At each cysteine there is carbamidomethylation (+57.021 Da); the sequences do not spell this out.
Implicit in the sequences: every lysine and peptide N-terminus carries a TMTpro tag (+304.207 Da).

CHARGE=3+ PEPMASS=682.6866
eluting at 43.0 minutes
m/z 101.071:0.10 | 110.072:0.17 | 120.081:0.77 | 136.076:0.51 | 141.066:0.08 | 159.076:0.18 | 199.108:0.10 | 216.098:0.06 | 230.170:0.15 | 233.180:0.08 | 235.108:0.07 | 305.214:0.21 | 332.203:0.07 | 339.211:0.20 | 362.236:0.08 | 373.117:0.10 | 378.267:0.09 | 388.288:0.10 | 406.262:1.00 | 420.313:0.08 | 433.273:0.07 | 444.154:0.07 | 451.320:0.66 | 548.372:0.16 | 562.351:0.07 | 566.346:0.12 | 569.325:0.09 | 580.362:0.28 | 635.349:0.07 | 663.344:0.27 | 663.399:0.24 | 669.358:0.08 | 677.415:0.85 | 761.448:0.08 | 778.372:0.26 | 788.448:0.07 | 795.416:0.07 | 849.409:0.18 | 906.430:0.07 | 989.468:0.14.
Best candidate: TPCN(+0.98)AGTFSQPEK
P(correct): 99%
Mods: deamidation on N4
Calculated monoisotopic mass: 2045.0385 Da
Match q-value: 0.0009
Source protein: Mitotic checkpoint protein BUB3 (BUB3, O43684)
Location: 127-139
Taxon: Homo sapiens
Precursor neutral mass: 2045.038 Da
Residues the ladder does not order: P2-C3, T7-Q10
Labelled peaks:
451.32 y1
580.36 y2
677.42 y3
339.21 y3++
406.26 b1
663.34 b3
778.37 b4
849.41 b5
906.43 b6
562.35 y2-H2O
788.45 y4-NH3
989.47 b7-H2O
378.27 a1
635.35 a3
141.07 internal-GT-H2O
159.08 internal-GT
216.10 internal-SQ
235.11 internal-FS
373.12 internal-PCN(+0.98)
444.15 internal-PCN(+0.98)A
101.07 Q immonium
120.08 F immonium
305.21 tag ion

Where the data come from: Material from Homo sapiens was analysed. The sample: strain: HEK293; material: cells; fraction: 8. Digestion was done with trypsin. Fragment spectra were generated by HCD and measured on Q Exactive.